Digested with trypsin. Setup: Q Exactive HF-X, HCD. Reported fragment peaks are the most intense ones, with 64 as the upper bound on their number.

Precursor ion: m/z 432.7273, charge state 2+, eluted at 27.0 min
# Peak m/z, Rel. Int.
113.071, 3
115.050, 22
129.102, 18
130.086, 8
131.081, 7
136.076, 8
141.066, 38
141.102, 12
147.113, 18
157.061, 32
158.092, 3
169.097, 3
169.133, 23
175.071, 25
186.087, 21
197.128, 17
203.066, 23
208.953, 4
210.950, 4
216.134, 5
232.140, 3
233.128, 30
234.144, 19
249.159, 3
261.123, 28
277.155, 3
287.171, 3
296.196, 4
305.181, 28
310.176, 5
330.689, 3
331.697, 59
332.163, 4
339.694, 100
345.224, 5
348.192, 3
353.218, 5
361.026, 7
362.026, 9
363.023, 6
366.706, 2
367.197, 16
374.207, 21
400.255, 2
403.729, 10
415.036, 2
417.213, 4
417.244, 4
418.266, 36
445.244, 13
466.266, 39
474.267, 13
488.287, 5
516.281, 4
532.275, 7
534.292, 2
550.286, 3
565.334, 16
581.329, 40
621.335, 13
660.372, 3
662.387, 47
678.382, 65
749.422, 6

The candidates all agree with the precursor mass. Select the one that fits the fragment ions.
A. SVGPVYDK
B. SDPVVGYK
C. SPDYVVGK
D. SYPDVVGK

The answer is SDPVVGYK, option B. b and y ions that find a matching peak: 2 for A, 8 for B, 2 for C and 1 for D.

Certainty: 0.99
Peaks accounted for: 129.102 is y_1-H2O, 130.086 is y_1-NH3, 136.076 is imm(Y), 147.113 is y_1, 175.071 is a_2, 203.066 is b_2, 296.196 is internal PVV, 310.176 is y_2, 331.697 is y_6^2, 353.218 is internal PVVG, 367.197 is y_3, 466.266 is y_4, 516.281 is internal PVVGY, 565.334 is y_5, 662.387 is y_6
Looks chimeric with: GGAPYLASK/2 at m/z 432.23, with 115.050 is b_2, 186.087 is b_3, 234.144 is y_2, 305.181 is y_3, 418.266 is y_4, 581.329 is y_5, 678.382 is y_6, 749.422 is y_7